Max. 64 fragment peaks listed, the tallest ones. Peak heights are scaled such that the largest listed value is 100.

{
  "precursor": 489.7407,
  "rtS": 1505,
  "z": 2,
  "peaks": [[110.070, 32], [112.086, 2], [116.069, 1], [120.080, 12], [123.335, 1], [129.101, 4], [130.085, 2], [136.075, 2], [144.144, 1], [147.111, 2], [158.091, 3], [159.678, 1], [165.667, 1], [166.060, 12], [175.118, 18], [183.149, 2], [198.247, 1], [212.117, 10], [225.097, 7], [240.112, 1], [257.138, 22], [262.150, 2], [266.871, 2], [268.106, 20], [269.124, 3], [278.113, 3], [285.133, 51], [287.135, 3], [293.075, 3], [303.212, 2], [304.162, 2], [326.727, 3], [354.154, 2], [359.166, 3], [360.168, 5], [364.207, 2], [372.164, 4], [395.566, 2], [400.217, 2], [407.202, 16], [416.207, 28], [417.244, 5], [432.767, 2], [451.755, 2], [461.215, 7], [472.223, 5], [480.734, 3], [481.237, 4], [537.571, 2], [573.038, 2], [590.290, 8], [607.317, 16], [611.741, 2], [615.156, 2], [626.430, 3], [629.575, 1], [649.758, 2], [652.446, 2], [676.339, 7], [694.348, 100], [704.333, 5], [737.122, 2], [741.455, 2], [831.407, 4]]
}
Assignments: 175.118 [y1 +R], 304.162 [y2 +E], 417.244 [y3 +L], 607.317 [y4 +W[Trp->Kynurenin]], 694.348 [y5 +S], 831.407 [y6 +H], 416.207 [y6++], 285.133 [b2 +FH], 372.164 [b3 +S], 158.091 [y1-NH3], 287.135 [y2-NH3], 400.217 [y3-NH3], 590.290 [y4-NH3], 676.339 [y5-H2O], 407.202 [y6-H2O++], 354.154 [b3-H2O], 257.138 [a2], 480.734 [parent-H2O++], 225.097 [internal-HS], 278.113 [internal-SW[Trp->Kynurenin]], 110.070 [imm(H)], 112.086 [imm(R-NH3)], 120.080 [imm(F)]
Top candidate: FHSW[Trp->Kynurenin]LER, 0.90
Modifications: oxidation to kynurenine on W4; Precursor error: -5.2 ppm; Intensity explained: 73%; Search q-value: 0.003; Taxon: Flavobacterium johnsoniae; Order not fixed by the main ion series: none

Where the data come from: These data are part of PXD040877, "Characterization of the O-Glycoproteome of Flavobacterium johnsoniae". organism=Flavobacterium johnsoniae UW101. Sample conditions: strain: UW101; material: soluble fraction; extract: SDS-PAGE gel bands, trypsin digest. The digestion used trypsin. Analysis was carried out on Orbitrap Fusion Lumos.